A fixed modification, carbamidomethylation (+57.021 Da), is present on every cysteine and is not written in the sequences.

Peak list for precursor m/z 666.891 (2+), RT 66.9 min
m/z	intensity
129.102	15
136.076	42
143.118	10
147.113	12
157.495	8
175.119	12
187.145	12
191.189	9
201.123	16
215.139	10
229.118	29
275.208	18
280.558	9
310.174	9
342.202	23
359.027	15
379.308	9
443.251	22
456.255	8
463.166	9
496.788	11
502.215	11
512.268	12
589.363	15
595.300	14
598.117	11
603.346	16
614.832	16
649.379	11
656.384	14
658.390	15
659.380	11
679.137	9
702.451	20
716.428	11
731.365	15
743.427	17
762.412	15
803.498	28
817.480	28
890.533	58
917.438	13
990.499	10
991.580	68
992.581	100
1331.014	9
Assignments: y9 991.580; y8 890.533; b2 229.118; y7 803.498; b3 342.202; b4 443.251; y6 702.451; y2 275.208; a2 201.123; y1-H2O 129.102; y5 589.363; y1 147.113; b5-H2O 512.268
Proposed peptides:
#1 (fo)-SLLTSTINSIKK [very likely]
Formula: C58H105N15O20
Explained intensity: 39%
Bond coverage: 8 of 11
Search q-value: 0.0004
From protein: Unconventional myosin-Va (Myo5a, Q99104)
Protein positions: 1529-1540
Neutral mass: 1331.767 Da

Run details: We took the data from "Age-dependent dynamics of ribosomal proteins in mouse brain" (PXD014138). Species: Mus musculus. Sample conditions: strain: CD-1 IGS. The proteins underwent trypsin digestion. MS used: Orbitrap Fusion.